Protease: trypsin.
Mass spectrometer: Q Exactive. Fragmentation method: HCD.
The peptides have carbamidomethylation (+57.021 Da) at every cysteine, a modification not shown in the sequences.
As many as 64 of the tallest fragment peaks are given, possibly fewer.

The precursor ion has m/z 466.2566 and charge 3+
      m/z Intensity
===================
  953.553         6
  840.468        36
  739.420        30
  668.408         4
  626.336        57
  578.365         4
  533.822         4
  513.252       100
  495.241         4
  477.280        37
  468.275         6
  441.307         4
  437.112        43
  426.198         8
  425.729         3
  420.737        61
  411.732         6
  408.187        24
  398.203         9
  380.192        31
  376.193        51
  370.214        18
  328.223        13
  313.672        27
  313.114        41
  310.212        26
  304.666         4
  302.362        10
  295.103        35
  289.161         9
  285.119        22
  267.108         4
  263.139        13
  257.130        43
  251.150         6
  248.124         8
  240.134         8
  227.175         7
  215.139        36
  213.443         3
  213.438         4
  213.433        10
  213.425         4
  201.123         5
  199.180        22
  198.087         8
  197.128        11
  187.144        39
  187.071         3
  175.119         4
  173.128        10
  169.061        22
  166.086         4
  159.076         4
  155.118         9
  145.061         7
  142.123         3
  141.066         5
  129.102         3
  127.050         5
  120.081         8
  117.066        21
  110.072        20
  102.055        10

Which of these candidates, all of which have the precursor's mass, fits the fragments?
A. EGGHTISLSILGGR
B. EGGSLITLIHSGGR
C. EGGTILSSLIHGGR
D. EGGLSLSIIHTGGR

Best fit: B

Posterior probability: 99%
Interpreted peaks: 513.25 y5, 420.74 y8++, 626.34 y6, 376.19 y4, 257.13 y5++, 313.11 b4-H2O, 187.14 int(IT-CO), 477.28 y9++, 840.47 y8, 215.14 int(IT), 739.42 y7, 313.67 y6++, 310.21 int(LIT-H2O), 169.06 b2-H2O, 199.18 int(LI-CO), 117.07 int(GS-CO), 110.07 imm(H), 370.21 y7++, 328.22 int(LIT), 197.13 int(IT-H2O), 102.06 a1, 173.13 int(SL-CO), 289.16 y3, 248.12 y5-H2O++, 426.20 b5-H2O, 145.06 int(GS), 227.18 int(LI), 411.73 y8-H2O++, 953.55 y9, 468.28 y9-H2O++, 251.15 int(IH), 127.05 int(GS-H2O), 201.12 int(SL), 495.24 y5-H2O, 441.31 int(LITL), 175.12 y1, 304.67 y6-H2O++, 533.82 y10++, 159.08 a2, 187.07 b2